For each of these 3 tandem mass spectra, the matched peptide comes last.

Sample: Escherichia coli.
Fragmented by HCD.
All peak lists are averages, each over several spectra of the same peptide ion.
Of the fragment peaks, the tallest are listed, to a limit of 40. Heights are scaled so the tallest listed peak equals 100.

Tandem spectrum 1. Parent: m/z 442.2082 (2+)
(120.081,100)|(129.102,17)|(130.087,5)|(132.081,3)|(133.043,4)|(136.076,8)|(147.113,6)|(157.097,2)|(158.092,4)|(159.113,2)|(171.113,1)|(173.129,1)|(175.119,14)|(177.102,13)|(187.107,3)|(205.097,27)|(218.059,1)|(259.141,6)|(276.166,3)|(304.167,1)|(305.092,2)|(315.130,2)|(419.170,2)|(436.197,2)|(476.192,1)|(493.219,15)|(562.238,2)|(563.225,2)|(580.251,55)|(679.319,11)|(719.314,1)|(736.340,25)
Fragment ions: 120.081 imm F, 129.102 internal GV-CO, 133.043 imm C(cam), 157.097 internal GV, 158.092 y_1-NH3, 159.113 internal VS-CO, 175.119 y_1, 177.102 a_2, 187.107 internal VS, 205.097 b_2, 218.059 internal GC(+57.02), 259.141 y_2-NH3, 276.166 y_2, 304.167 b_3, 305.092 internal SGC(+57.02), 419.170 y_3-NH3, 436.197 y_3, 476.192 y_4-NH3, 493.219 y_4, 562.238 y_5-H2O, 563.225 y_5-NH3, 580.251 y_5, 679.319 y_6, 719.314 y_7-NH3, 736.340 y_7
Rank 1: FGVSGC(+57.02)TR (secure)

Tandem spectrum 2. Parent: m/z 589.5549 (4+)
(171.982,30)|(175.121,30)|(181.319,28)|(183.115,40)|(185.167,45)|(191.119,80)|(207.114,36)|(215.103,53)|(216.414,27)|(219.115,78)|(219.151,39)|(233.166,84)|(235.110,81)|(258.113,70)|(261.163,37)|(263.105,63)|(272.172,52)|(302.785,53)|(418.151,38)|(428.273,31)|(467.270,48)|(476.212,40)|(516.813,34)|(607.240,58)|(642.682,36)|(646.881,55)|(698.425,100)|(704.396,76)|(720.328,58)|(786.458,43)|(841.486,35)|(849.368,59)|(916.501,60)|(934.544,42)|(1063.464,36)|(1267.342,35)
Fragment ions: 175.121 y_1, 191.119 a_2, 207.114 internal FS-CO, 215.103 internal VD, 219.115 b_2, 233.166 internal FI-CO, 235.110 internal FS, 261.163 internal FI, 263.105 internal DF, 272.172 y_2, 428.273 y_3, 467.270 y_8++, 516.813 y_9++, 607.240 b_6, 646.881 y_11++, 704.396 y_12++, 720.328 b_7, 786.458 y_7, 849.368 b_8, 916.501 y_8-NH3, 1063.464 b_10
Rank 1: FADGSELEVDFIVFSTGIRPR (secure)

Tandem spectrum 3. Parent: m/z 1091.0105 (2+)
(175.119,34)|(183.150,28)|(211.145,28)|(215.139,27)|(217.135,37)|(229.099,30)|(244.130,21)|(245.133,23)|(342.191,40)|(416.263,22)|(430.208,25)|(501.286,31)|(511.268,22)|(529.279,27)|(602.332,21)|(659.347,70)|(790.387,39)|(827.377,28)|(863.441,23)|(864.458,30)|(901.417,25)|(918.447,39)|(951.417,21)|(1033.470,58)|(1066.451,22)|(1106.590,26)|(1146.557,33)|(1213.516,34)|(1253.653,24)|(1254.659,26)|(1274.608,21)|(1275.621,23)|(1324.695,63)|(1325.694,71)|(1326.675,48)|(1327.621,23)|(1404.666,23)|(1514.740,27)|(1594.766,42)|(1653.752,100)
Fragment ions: 175.119 y_1, 342.191 internal PML, 416.263 y_3, 602.332 y_5, 659.347 y_6, 790.387 y_7, 901.417 y_8-NH3, 918.447 y_8, 1033.470 y_9, 1146.557 y_10, 1274.608 y_11, 1275.621 y_11 M+1, 1327.621 b_12-CH4SO
Rank 1: FAPMLM(+15.99)AEQLDQMGGEQLR (probable); alternatively FAPM(+15.99)LMAEQLDQMGGEQLR (outside chance)